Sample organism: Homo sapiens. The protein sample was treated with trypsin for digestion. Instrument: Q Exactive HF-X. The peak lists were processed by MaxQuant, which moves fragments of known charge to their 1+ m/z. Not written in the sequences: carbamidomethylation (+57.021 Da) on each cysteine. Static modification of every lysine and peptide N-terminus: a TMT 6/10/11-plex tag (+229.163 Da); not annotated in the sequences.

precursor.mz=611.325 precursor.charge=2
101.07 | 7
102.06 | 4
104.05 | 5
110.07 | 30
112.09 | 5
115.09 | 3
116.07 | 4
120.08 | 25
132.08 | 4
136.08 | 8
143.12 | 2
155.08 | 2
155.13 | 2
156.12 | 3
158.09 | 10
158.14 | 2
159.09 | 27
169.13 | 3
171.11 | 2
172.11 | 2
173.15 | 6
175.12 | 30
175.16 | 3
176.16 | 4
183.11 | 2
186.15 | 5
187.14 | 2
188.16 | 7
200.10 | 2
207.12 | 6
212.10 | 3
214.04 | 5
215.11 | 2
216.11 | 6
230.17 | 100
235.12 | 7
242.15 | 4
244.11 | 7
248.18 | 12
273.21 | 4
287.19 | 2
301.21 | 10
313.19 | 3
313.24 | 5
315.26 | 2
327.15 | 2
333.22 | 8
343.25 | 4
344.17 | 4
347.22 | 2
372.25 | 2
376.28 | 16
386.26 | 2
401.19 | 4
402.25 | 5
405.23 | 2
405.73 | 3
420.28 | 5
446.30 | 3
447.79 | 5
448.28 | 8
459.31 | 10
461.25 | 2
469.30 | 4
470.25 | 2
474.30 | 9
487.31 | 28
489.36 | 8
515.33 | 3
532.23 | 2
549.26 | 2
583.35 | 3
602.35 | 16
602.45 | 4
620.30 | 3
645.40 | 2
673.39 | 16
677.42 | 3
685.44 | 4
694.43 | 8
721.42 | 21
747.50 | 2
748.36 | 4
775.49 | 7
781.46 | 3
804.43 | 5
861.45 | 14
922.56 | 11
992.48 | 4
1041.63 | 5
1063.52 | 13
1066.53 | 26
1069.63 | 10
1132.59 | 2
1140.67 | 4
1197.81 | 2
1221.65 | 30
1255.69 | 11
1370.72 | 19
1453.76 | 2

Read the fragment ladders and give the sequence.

At charge 2+, a precursor m/z of 611.325 gives a neutral mass of 1220.635 Da.

y ladder as read from the C-terminus, with water plus a proton (19.018) as the base:
y1 175.12: +156.10 = R
y? 549.26: +374.14 = a gap (residues unknown)
y? 620.30: +71.04 = A
y? 748.36: +128.06 = Q
Mass difference, last y ion to MH+: 473.28 = a gap that fits F + P, or L/I + M, after taking off the terminal +229.16 (order open)

Beginning at a proton (1.007), read the b ions from the N-terminus:
b2 474.30: +473.29 = a gap that fits F + P, or L/I + M, after taking off the terminal +229.16 (order open)
b3 602.35: +128.05 = Q
b4 673.39: +71.04 = A
b5 804.43: +131.04 = M
b6 861.45: +57.02 = G
Delta mass, final b ion to full peptide (MH+ minus water): 342.18 = a gap that fits R + W (order open)

From b 861.45, y 175.12 and the neutral mass: 186.08 = W

From these steps alone: (473.29 Da)QAMGWR.

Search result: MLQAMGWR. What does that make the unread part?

[TMT6plex]-ML weighs 473.287, for the gap of 473.29.
Calculated mass 1220.636 Da; observed 1220.635 Da.

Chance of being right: 0.99
Fragment matches:
m/z 101.07: immonium Q
m/z 104.05: immonium M
m/z 112.09: immonium R-NH3
m/z 158.09: y1-NH3+
m/z 159.09: immonium W
m/z 175.12: y1+
m/z 230.17: intact tag
m/z 313.19: internal-LQA
m/z 333.22: a1+
m/z 344.17: y2-NH3+
m/z 401.19: y3-NH3+
m/z 446.30: a2+
m/z 474.30: b2+
m/z 532.23: y4-NH3+
m/z 549.26: y4+
m/z 602.35: b3+
m/z 620.30: y5+
m/z 645.40: a4+
m/z 673.39: b4+
m/z 748.36: y6+
m/z 804.43: b5+
m/z 861.45: b6+
m/z 1221.65: precursor+